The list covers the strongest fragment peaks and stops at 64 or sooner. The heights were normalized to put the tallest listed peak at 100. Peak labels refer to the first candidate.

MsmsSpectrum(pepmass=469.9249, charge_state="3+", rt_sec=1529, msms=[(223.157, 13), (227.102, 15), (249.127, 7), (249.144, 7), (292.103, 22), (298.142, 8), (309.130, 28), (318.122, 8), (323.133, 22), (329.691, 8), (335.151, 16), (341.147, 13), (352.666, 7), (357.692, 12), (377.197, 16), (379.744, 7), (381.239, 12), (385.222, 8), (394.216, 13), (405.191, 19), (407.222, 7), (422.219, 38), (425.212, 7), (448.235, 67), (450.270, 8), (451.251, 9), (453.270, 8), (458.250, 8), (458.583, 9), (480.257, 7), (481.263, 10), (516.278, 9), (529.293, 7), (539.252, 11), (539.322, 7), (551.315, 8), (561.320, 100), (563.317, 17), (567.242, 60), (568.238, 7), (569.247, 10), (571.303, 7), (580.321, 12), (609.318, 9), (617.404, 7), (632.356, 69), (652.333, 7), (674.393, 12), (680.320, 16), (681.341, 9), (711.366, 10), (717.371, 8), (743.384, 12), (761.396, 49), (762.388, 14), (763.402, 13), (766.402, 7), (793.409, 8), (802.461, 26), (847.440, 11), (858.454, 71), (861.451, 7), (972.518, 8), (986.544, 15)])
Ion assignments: 335.151 y2 +C[Carbamidomethyl]R | 448.235 y3 +L | 561.320 y4 +L | 632.356 y5 +A | 761.396 y6 +E | 858.454 y7 +P | 986.544 y8 +K | 309.130 b3 +GNH | 422.219 b4 +L | 847.440 b8 | 318.122 y2-NH3 | 743.384 y6-H2O | 292.103 b3-NH3 | 405.191 b4-NH3 | 227.102 internal PE | 298.142 internal PEA
Leading candidate: GNHLKPEALLC[Carbamidomethyl]R
Estimated probability: 99%
Precursor error: +5.4 ppm | Bond coverage: 8 of 11 | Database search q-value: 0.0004 | Measured neutral mass: 1406.753 Da

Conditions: Sample origin: Adineta vaga. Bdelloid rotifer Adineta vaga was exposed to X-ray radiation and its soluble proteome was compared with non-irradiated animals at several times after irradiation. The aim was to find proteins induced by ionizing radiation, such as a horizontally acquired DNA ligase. Experimental condition: material: whole animal soluble protein extract. enzyme=trypsin. The instrument in this experiment was timsTOF Pro.